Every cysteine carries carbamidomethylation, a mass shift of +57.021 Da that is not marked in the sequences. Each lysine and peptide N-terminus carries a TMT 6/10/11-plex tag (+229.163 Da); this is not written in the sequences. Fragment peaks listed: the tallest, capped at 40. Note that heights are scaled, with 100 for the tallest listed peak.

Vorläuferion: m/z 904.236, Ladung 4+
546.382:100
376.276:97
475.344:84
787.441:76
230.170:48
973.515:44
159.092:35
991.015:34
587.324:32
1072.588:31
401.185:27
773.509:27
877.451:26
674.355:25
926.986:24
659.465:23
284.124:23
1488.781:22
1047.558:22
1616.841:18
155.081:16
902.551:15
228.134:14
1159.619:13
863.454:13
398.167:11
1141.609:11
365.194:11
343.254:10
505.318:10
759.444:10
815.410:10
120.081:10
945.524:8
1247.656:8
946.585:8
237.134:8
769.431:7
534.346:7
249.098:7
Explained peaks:
m/z 376.276: y1
m/z 475.344: y2
m/z 546.382: y3
m/z 659.465: y4
m/z 773.509: y5
m/z 902.551: y6
m/z 343.254: b1
m/z 587.324: b3
m/z 674.355: b4
m/z 787.441: b5
m/z 973.515: b6
m/z 1072.588: b7
m/z 1159.619: b8
m/z 1488.781: b11
m/z 1616.841: b12
m/z 877.451: b13^2+
m/z 926.986: b14^2+
m/z 991.015: b15^2+
m/z 1047.558: b16^2+
m/z 769.431: b5-H2O
m/z 1141.609: b8-H2O
m/z 759.444: a5
m/z 945.524: a6
m/z 228.134: internal-VQ
m/z 237.134: internal-HV
m/z 365.194: internal-QHV
m/z 159.092: Imm-W
m/z 230.170: whole tag
Best hit: LEDSLWVSLTDQHVQLPMAM[Oxidation]TAENLAVK (possible, 55%); LEDSLWVSLTDQHVQLPM[Oxidation]AMTAENLAVK (unlikely, 35%)
Same sequence; the site is what is uncertain.
Protein match: 3-ketoacyl-CoA thiolase, mitochondrial (ACAA2, P42765); Position in protein: 144-171; Neutral mass: 3612.915 Da

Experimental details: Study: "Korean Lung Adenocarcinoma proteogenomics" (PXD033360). In terms of species, the sample is from Homo sapiens. Sample conditions: material: lung tissue; clinical group: never-smoker lung adenocarcinoma without EGFR or ALK alteration; extract: tryptic peptides, high-pH reversed-phase fraction, global proteome; fraction: 5. Protein digestion was performed with trypsin. Tandem mass spectra were obtained on Q Exactive by means of HCD fragmentation.